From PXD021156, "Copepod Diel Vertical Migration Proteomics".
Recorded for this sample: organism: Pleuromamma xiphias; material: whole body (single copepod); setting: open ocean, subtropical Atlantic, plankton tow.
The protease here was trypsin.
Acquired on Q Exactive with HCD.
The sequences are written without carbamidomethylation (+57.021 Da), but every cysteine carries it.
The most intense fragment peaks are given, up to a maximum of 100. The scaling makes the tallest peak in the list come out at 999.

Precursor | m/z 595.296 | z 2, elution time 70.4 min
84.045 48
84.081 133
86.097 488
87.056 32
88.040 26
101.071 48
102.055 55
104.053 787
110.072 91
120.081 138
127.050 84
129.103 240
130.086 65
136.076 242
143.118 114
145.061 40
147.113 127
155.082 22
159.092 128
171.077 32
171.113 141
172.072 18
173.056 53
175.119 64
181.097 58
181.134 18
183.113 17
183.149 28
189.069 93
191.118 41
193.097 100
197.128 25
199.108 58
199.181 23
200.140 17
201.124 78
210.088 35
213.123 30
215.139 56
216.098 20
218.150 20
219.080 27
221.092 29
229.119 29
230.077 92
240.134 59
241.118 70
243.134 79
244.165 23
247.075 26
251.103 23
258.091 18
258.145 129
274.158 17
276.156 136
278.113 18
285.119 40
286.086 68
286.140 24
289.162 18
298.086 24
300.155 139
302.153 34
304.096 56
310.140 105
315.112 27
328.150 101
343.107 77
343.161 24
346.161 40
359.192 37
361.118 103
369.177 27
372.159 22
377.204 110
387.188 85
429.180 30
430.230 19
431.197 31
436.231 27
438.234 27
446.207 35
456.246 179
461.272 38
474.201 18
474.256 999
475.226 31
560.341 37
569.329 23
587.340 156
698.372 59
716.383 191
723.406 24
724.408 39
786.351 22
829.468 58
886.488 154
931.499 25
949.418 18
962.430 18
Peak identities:
147.113,y1 +K
276.156,y2 +E
377.204,y3 +T
474.256,y4 +P
587.340,y5 +I
716.383,y6 +E
829.468,y7 +I
886.488,y8 +G
173.056,b2 +GD
304.096,b3 +M
361.118,b4 +G
474.201,b5 +I
129.103,y1-H2O
130.086,y1-NH3
258.145,y2-H2O
359.192,y3-H2O
456.246,y4-H2O
569.329,y5-H2O
698.372,y6-H2O
286.086,b3-H2O
343.107,b4-H2O
145.061,a2
446.207,a5
143.118,GI-CO internal
171.113,GI internal
181.097,PT-H2O internal
189.069,MG internal
199.108,PT internal
215.139,IE-CO internal
219.080,DM-CO internal
243.134,IE internal
247.075,DM internal
300.155,GIE internal
302.153,MGI internal
310.140,PTE-H2O internal
328.150,PTE internal
431.197,MGIE internal
84.045,E-H2O immonium
84.081,K-NH3 immonium
86.097,L/I immonium
88.040,D immonium
102.055,E immonium
104.053,M immonium
Plausible peptides: {"GDMGIEIPTEK": "high, 99%"}
PTMs: none | Formula: C50H84N12O19S | Theoretical neutral mass: 1188.5696 Da | Bond coverage: 9 of 10